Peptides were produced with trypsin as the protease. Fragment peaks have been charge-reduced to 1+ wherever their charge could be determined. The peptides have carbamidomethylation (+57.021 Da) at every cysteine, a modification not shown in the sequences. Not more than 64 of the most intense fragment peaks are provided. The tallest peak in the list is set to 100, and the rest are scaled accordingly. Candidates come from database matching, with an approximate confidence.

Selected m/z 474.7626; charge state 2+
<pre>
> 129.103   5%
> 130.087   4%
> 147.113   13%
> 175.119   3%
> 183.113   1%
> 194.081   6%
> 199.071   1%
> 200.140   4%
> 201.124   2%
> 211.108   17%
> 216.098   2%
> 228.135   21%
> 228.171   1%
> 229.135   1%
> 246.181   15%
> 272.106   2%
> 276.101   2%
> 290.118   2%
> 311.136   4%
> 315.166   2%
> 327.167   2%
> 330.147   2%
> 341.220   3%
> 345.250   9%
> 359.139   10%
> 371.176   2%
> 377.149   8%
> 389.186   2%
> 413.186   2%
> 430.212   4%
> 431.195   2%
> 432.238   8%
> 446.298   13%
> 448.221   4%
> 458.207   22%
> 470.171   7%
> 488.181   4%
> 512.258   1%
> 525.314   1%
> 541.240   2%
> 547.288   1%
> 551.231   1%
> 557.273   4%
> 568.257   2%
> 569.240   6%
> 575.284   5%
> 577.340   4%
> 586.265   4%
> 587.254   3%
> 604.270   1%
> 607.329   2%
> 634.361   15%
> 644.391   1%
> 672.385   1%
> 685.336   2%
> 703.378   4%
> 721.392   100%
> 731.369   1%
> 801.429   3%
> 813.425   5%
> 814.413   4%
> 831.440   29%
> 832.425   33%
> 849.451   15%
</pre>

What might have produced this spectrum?
VQSGMTVVK
Conf.: very high, 99%

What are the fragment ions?
- y1-H2O, 129.103
- y1-NH3, 130.087
- y1, 147.113
- internal TV-H2O, 183.113
- a2, 200.140
- internal TV, 201.124
- b2-NH3, 211.108
- internal QS, 216.098
- b2, 228.135
- y2-H2O, 228.171
- y2, 246.181
- internal GMT-H2O, 272.106
- internal SGM, 276.101
- internal GMT, 290.118
- b3, 315.166
- y3, 345.250
- internal SGMT, 377.149
- internal GMTV, 389.186
- y4, 446.298
- y5, 577.340
- b6-H2O, 586.265
- b6-NH3, 587.254
- y6, 634.361
- b7-H2O, 685.336
- y7-H2O, 703.378
- y7, 721.392
- y8-H2O, 831.440
- y8-NH3, 832.425
- y8, 849.451

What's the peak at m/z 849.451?
What appears at m/z 849.451 is y8, namely the last 8 residues (QSGMTVVK), charge 1+.

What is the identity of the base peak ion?
m/z 721.392 is identified as y7, representing the last 7 residues (SGMTVVK), charge 1+.

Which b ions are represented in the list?
b2 and b3.